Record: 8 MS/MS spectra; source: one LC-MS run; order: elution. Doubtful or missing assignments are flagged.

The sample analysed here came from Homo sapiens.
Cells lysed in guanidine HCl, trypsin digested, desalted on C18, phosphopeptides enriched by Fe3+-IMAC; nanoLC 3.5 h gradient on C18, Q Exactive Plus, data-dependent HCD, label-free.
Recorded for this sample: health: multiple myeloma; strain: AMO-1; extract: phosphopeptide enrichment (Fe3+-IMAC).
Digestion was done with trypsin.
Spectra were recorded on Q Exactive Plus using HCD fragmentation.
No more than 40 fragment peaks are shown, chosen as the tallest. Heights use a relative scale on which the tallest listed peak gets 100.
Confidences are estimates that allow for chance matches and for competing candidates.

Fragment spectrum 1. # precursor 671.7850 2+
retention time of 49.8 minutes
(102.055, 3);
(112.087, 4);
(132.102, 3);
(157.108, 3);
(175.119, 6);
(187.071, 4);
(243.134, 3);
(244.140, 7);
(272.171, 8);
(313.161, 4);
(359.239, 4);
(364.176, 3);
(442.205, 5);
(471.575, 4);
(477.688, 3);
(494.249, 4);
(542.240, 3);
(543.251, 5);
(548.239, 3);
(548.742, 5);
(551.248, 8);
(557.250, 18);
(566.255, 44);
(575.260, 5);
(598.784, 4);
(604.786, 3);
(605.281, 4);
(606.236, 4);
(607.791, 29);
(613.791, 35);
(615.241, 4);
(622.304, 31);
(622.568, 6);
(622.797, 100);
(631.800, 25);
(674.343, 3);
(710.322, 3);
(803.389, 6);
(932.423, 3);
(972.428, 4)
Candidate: RSS(ph)EEREAGEI - 90% or RS(ph)SEEREAGEI - 10%
Precursor neutral mass: 1341.555 Da
Identified fragments for the first candidate:
622.797 → precursor-H3PO4++
557.250 → b10-H3PO4++
244.140 → b2
803.389 → y7
442.205 → b4-H3PO4
606.236 → b10++
313.161 → b3-H3PO4
112.087 → Imm-R-NH3
132.102 → y1
364.176 → b6-H3PO4++
102.055 → Imm-E
477.688 → b7++
932.423 → y8
243.134 → y2-H2O
674.343 → y6

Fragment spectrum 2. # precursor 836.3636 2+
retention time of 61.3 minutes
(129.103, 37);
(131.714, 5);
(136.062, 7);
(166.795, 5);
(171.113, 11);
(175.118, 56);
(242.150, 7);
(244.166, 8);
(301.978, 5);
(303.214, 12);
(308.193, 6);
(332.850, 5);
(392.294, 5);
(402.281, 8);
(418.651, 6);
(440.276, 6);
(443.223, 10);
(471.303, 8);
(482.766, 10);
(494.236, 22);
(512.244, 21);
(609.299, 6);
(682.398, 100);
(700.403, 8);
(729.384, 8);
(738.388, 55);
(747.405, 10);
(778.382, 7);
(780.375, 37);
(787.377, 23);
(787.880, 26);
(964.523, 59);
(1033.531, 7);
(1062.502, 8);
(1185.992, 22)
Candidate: LGASNS(ph)PGQPNS(ph)VKR - 95%
Precursor neutral mass: 1670.713 Da
Identified fragments:
682.398 → y6-H3PO4
964.523 → y9-H3PO4
175.118 → y1
780.375 → y6
787.880 → precursor-H3PO4++ M+1
787.377 → precursor-H3PO4++
494.236 → internal PGQPN
512.244 → b6-H3PO4
303.214 → y2
171.113 → b2
482.766 → y9-H3PO4++
443.223 → b5
471.303 → y4-H3PO4
402.281 → y3
1062.502 → y9
242.150 → b3
609.299 → b7-H3PO4

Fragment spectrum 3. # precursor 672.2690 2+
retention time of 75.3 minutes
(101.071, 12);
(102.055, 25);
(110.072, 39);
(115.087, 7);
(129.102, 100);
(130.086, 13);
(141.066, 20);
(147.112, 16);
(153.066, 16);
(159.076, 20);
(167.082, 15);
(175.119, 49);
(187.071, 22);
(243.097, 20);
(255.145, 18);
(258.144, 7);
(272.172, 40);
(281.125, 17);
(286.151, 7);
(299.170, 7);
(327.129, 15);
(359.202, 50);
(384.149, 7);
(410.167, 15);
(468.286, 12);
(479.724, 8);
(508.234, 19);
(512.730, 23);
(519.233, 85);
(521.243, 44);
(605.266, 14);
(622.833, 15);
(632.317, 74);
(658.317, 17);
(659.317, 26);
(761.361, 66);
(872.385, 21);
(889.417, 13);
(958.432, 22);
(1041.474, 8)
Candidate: ADTS(ph)QEIC(cam)SPR - 98%
Precursor neutral mass: 1342.523 Da
Identified fragments:
519.233 → y4
632.317 → y5
761.361 → y6
359.202 → y3
175.119 → y1
272.172 → y2
102.055 → Imm-E
958.432 → y8-H3PO4
187.071 → b2
872.385 → y7-NH3
159.076 → a2
255.145 → y2-NH3
889.417 → y7
101.071 → Imm-Q
479.724 → y8-H3PO4++

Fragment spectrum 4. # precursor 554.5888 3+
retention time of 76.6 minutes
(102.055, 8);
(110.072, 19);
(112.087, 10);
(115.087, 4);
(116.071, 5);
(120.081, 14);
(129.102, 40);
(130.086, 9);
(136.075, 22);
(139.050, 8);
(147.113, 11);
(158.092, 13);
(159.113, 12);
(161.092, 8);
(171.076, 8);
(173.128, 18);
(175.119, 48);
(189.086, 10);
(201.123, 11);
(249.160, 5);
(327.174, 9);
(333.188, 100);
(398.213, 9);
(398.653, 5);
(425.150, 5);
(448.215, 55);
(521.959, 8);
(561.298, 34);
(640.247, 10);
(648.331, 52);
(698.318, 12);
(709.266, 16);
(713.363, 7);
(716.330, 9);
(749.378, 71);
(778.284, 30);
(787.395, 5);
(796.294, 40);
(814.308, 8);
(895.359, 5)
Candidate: SRT(ph)ASGSSVTSLDGTR - 45% or S(ph)RTASGSSVTSLDGTR - 35% or SRTAS(ph)GSSVTSLDGTR - 20%
Precursor neutral mass: 1660.745 Da
Identified fragments for the first candidate:
333.188 → y3
749.378 → y7
448.215 → y4
648.331 → y6
175.119 → y1
796.294 → b8-H2O
561.298 → y5
173.128 → internal VT-CO
709.266 → b7-H2O
158.092 → y1-NH3
201.123 → internal VT
189.086 → internal TS
112.087 → Imm-R-NH3
640.247 → b6
398.213 → b4-H3PO4
716.330 → b8-H3PO4
327.174 → b3-H3PO4
814.308 → b8
161.092 → internal TS-CO
171.076 → internal TS-H2O
425.150 → b3
895.359 → b9-H2O
398.653 → b8-H2O++

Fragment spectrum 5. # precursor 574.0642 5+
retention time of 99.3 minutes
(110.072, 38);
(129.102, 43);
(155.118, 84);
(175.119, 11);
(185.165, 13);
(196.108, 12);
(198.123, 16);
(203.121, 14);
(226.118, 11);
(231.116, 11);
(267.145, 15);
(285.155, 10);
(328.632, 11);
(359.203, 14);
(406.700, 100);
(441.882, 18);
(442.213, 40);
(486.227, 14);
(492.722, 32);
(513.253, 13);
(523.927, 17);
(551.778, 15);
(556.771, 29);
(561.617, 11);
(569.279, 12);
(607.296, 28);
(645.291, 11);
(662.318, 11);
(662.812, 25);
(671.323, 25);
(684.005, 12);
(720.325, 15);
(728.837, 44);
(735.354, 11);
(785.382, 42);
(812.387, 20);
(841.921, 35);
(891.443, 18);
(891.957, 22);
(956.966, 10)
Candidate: IS(ph)SKS(ph)PGHMVILDQTKGDHC(cam)RPSR - 50% or ISS(ph)KS(ph)PGHMVILDQTKGDHC(cam)RPSR - 35% or IS(ph)S(ph)KSPGHMVILDQTKGDHC(cam)RPSR - 10%
Precursor neutral mass: 2865.285 Da
Identified fragments for the first candidate:
406.700 → y6++
728.837 → y12++
785.382 → y13++
110.072 → Imm-H
841.921 → y14++
492.722 → y8++
556.771 → y9++
607.296 → y10++
662.812 → y11-NH3++
671.323 → y11++
812.387 → y6
523.927 → y13+++
720.325 → y12-NH3++
486.227 → y12+++
359.203 → y3
203.121 → internal MV-CO
684.005 → y17+++
175.119 → y1
561.617 → y14+++
231.116 → internal MV
662.318 → y11-H2O++
956.966 → y16++

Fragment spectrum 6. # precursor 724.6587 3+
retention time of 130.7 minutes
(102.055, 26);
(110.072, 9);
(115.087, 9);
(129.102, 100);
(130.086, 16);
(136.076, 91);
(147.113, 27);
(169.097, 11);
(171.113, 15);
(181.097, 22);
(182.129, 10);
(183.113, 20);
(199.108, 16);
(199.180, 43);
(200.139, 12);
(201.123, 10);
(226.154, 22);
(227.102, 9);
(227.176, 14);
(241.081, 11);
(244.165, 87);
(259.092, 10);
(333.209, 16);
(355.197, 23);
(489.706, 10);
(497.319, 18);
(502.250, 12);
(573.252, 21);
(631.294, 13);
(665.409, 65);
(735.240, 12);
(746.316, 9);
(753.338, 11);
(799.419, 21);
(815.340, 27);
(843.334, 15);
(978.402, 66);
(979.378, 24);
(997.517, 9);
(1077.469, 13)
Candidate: LLKEGEEPTVYS(ph)DEEEPK - 99%
Precursor neutral mass: 2170.954 Da
Identified fragments:
129.102 → y1-H2O
136.076 → Imm-Y
244.165 → y2
978.402 → y8-H3PO4
199.180 → a2
147.113 → y1
815.340 → y7-H3PO4
102.055 → Imm-E
355.197 → y3-H2O
181.097 → internal PT-H2O
226.154 → y2-H2O
799.419 → b7
183.113 → internal TV-H2O
199.108 → internal PT
130.086 → y1-NH3
171.113 → internal PT-CO
227.176 → b2
1077.469 → y9-H3PO4
631.294 → y5
502.250 → y4
241.081 → internal EE-H2O
489.706 → y8-H3PO4++
201.123 → internal TV
259.092 → internal EE
746.316 → y6
997.517 → b9
227.102 → internal EP

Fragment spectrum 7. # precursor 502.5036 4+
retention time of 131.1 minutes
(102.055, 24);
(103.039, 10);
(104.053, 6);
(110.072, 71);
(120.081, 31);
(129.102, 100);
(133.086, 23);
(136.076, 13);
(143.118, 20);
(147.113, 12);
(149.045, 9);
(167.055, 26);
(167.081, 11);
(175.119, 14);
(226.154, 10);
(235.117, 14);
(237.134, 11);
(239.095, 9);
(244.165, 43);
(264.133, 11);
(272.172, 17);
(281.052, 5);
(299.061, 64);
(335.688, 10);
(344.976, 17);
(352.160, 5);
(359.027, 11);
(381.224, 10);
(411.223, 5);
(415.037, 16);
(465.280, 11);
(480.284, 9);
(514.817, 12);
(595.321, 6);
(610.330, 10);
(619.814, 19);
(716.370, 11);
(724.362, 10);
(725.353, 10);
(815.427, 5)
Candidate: LKETRIS(ph)FVEEDVHPK - 60% or LKET(ph)RISFVEEDVHPK - 30%
Precursor neutral mass: 2005.985 Da
Identified fragments for the first candidate:
129.102 → y1-H2O
110.072 → Imm-H
244.165 → y2
120.081 → Imm-F
102.055 → Imm-E
147.113 → y1
226.154 → y2-H2O
724.362 → y6
381.224 → y3
595.321 → y5
352.160 → internal DVH

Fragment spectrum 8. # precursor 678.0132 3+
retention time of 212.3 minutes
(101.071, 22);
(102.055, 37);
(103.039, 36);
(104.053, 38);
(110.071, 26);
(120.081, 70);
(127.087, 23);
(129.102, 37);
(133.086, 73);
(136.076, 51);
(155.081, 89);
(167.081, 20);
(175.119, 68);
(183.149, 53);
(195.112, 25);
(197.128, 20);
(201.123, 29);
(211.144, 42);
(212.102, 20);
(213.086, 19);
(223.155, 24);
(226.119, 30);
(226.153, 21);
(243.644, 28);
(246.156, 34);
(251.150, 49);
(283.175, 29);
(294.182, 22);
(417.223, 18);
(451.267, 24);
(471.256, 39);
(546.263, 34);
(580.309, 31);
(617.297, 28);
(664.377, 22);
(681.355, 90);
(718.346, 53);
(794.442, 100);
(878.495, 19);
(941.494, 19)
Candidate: HLPS(ph)PPTLDSIITEYLR - 70% or HLPSPPTLDS(ph)IITEYLR - 10% or HLPSPPT(ph)LDSIITEYLR - 10%
Precursor neutral mass: 2031.018 Da
Identified fragments for the first candidate:
794.442 → y6
681.355 → y5
175.119 → y1
136.076 → Imm-Y
251.150 → b2
102.055 → Imm-E
580.309 → y4
110.071 → Imm-H
451.267 → y3
223.155 → a2
417.223 → b4-H3PO4